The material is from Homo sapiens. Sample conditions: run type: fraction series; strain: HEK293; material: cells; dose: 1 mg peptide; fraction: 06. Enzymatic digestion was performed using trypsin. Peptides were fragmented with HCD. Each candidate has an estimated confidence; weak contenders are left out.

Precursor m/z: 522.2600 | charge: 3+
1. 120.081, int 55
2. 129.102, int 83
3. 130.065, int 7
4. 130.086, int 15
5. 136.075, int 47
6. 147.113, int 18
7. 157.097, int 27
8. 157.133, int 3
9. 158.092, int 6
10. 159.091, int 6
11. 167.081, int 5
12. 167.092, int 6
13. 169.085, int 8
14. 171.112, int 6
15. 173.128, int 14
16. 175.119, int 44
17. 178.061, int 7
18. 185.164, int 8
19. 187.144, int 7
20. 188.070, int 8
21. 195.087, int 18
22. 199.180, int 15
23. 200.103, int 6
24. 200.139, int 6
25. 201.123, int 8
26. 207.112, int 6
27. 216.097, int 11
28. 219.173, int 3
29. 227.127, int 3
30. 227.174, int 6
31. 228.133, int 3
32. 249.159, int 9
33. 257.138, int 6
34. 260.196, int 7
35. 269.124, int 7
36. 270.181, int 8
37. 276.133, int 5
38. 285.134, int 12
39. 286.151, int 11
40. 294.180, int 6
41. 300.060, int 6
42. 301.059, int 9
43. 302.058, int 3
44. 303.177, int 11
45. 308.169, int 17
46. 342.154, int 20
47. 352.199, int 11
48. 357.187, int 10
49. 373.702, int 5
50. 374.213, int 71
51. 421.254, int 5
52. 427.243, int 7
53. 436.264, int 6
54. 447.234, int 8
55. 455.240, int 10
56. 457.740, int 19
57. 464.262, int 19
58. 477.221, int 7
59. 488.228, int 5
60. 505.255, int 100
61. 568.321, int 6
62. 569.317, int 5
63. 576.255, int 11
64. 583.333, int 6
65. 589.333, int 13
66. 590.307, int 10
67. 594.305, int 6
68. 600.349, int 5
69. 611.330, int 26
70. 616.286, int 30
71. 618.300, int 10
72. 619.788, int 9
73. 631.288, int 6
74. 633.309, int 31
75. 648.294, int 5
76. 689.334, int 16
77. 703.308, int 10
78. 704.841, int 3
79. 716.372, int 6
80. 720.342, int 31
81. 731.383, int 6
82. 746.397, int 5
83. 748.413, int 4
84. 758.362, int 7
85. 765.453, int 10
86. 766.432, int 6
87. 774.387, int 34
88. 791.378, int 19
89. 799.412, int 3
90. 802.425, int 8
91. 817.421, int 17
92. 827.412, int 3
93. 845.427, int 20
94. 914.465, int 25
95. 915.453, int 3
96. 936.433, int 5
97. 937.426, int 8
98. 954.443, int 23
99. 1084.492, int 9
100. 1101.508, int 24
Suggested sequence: [+43.0058]-IIGHFYASQMAQR
Confidence: 99%
Modified residues: carbamylation on the N-terminus; Chemical formula: C69H105N21O19S; Precursor error: -2.2 ppm; Cleavages seen: 12 of 12; From protein: Insulin-like growth factor 2 mRNA-binding protein 1 (IGF2BP1, Q9NZI8); Residues: 539-551; Protein's organism: Homo sapiens; Precursor neutral mass: 1563.758 Da
Peaks accounted for: 120.081 = immonium F; 129.102 = a(1); 136.075 = immonium Y; 157.097 = b(1); 158.092 = y(1)-NH3; 167.092 = int. GH-CO; 171.112 = int. IG; 175.119 = y(1); 195.087 = int. GH; 200.103 = int. AQ; 216.097 = int. SQ; 257.138 = int. HF-CO; 270.181 = b(2); 285.134 = int. HF; 286.151 = y(2)-NH3; 303.177 = y(2); 308.169 = int. IGH; 342.154 = int. GHF; 357.187 = y(3)-NH3; 374.213 = y(3); 436.264 = a(4); 455.240 = int. IGHF; 464.262 = b(4); 488.228 = y(4)-NH3; 505.255 = y(4); 583.333 = a(5); 611.330 = b(5); 616.286 = y(5)-NH3; 619.788 = y(10) 2+; 633.309 = y(5); 648.294 = y(11) 2+; 703.308 = y(6)-NH3; 704.841 = y(12) 2+; 720.342 = y(6); 746.397 = a(6); 774.387 = b(6); 791.378 = y(7); 827.412 = b(7)-H2O; 845.427 = b(7); 936.433 = y(8)-H2O; 937.426 = y(8)-NH3; 954.443 = y(8); 1084.492 = y(9)-NH3; 1101.508 = y(9)